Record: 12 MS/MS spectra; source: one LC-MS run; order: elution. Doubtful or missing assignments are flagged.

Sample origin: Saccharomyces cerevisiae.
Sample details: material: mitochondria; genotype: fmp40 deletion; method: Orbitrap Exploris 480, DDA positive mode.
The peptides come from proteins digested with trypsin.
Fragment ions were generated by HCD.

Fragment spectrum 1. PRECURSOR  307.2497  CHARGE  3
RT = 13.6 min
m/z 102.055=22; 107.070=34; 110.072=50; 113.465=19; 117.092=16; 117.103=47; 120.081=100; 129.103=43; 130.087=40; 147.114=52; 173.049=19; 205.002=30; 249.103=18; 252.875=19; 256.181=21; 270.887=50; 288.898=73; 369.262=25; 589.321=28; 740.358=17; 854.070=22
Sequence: no peptide assigned

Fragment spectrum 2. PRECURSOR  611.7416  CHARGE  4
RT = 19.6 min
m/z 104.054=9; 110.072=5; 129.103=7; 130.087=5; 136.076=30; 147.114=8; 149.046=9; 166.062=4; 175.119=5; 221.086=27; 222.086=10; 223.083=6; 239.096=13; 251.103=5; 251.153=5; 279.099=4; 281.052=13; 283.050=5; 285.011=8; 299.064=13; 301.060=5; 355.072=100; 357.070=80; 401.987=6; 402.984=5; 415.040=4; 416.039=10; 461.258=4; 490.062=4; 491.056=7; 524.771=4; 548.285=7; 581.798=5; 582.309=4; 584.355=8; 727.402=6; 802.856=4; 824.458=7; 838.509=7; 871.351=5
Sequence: no reliable match

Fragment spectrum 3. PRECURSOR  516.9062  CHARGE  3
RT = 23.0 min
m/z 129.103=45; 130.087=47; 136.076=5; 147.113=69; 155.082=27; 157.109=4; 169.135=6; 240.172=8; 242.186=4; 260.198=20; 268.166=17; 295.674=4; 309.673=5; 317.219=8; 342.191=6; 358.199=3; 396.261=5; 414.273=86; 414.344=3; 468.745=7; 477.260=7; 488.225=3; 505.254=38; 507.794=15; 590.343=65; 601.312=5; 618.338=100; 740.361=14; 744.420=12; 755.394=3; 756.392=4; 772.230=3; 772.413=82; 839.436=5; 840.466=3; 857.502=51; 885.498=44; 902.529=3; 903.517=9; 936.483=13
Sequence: no peptide assigned
Part of the spectrum fits: RGQYIPGLK (2+, m/z 516.31): y1 at 147.113; y2 at 260.198; y3 at 317.219; b3 at 342.191; y4 at 414.273; b4 at 505.254; b5 at 618.338; b7 at 772.413; b8 at 885.498

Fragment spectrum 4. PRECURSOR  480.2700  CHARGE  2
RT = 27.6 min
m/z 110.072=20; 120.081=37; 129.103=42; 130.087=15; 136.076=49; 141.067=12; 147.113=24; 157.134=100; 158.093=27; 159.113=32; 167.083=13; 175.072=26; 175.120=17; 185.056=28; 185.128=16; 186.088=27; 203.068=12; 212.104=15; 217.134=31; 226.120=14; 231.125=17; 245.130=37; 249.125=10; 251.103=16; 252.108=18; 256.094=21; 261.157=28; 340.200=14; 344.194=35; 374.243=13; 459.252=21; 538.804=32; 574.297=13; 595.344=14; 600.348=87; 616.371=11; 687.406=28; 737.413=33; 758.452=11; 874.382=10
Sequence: unknown

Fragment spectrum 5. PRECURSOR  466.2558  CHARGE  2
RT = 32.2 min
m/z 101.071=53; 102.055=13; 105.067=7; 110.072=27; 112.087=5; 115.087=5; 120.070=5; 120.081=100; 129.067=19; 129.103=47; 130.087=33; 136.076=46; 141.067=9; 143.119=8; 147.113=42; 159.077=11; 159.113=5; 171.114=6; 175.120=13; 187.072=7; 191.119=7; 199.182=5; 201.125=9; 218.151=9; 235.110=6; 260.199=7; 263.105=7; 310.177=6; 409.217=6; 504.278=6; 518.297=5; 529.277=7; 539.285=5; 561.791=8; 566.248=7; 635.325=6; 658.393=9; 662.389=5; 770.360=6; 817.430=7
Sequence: no reliable match

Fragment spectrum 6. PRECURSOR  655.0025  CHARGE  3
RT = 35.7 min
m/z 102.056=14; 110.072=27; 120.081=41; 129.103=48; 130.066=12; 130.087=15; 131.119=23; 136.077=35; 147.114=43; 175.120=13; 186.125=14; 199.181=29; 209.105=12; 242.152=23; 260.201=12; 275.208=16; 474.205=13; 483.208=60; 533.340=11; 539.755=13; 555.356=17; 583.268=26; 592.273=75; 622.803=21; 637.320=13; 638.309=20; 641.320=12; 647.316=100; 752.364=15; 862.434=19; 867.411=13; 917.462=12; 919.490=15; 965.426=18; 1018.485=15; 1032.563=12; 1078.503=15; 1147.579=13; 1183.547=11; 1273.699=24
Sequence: not identified

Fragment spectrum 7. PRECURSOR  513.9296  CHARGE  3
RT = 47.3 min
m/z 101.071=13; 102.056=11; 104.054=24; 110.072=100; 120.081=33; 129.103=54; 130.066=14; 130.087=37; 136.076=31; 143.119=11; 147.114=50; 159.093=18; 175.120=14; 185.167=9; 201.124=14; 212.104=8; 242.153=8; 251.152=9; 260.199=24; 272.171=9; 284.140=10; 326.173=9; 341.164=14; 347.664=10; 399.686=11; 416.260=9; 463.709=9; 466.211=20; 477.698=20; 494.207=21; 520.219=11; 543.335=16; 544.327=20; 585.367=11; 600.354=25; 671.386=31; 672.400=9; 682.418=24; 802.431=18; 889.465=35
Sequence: not identified

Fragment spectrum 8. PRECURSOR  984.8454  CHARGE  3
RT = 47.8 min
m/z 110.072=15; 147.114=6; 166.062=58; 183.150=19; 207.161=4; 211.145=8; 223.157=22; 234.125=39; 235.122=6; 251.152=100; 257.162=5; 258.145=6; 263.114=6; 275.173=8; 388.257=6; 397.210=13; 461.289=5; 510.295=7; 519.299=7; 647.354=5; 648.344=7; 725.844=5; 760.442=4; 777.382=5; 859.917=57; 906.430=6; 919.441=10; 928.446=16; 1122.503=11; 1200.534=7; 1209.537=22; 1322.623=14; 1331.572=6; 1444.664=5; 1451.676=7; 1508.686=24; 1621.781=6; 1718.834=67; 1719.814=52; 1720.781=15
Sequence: not identified

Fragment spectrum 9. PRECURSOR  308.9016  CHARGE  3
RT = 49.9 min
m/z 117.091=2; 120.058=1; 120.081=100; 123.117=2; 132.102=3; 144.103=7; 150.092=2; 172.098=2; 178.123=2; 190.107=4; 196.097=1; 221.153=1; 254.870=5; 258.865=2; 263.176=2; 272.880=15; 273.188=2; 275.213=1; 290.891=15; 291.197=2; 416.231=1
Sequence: not identified

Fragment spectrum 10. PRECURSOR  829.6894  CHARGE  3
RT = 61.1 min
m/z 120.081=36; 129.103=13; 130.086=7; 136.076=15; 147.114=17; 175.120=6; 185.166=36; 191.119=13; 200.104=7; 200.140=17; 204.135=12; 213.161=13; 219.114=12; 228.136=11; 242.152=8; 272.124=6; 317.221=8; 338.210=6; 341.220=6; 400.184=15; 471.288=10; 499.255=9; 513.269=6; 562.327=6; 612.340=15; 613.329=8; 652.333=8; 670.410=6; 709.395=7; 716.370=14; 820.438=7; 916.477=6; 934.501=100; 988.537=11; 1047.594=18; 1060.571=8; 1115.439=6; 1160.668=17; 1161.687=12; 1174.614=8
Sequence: no confident match

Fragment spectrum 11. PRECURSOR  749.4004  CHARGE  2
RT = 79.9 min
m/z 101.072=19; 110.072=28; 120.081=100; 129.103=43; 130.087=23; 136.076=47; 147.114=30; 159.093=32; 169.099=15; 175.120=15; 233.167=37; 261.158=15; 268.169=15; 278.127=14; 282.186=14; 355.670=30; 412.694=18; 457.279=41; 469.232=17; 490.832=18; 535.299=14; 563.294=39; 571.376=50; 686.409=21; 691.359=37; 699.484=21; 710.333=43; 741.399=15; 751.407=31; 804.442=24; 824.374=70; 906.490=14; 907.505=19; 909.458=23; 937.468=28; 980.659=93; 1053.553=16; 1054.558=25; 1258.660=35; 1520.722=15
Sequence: no confident match

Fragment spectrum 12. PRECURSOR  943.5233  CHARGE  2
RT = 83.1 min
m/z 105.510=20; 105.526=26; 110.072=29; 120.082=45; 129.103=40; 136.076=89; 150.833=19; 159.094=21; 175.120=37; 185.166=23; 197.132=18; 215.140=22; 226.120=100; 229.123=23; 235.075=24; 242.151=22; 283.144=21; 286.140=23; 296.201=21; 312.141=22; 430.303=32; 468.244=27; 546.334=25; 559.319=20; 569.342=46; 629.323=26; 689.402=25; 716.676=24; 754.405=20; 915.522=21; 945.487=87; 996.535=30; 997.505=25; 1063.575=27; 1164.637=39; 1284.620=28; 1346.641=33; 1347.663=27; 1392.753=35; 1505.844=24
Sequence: not identified